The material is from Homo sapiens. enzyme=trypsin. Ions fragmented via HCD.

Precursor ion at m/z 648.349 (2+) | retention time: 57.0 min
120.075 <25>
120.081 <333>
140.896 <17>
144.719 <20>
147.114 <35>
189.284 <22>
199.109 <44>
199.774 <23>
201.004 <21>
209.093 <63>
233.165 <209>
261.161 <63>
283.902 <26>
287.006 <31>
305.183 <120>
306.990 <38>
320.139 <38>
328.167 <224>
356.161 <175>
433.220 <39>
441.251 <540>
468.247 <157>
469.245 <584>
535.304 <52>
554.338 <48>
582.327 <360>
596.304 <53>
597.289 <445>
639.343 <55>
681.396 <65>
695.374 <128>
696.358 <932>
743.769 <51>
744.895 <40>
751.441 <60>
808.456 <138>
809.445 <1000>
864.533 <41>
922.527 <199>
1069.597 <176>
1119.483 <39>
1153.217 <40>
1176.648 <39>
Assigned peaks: {"Imm-F": 120.081, "y1": 147.114, "a2": 199.109, "b2-H2O": 209.093, "int. FL-CO": 233.165, "int. FL": 261.161, "y3": 305.183, "b3-H2O": 356.161, "y4": 468.247, "b4-H2O": 469.245, "y9(2+)": 535.304, "b5-H2O": 582.327, "y5": 597.289, "prec-H2O(2+)": 639.343, "b6-H2O": 681.396, "y6": 696.358, "y7": 809.445, "y8": 922.527, "y9": 1069.597}
Top candidate: EPFLLVQ(+0.98)YSAK [confident, 99%]
PTMs: deamidation on Q7 | Formula: C62H94N12O18 | Bonds covered: 8 of 10 | Protein match: Stannin (SNN, O75324) | Taxon: Homo sapiens | Observed mass: 1294.683 Da | Residues whose order the peaks leave open: E1-P2, S9-A10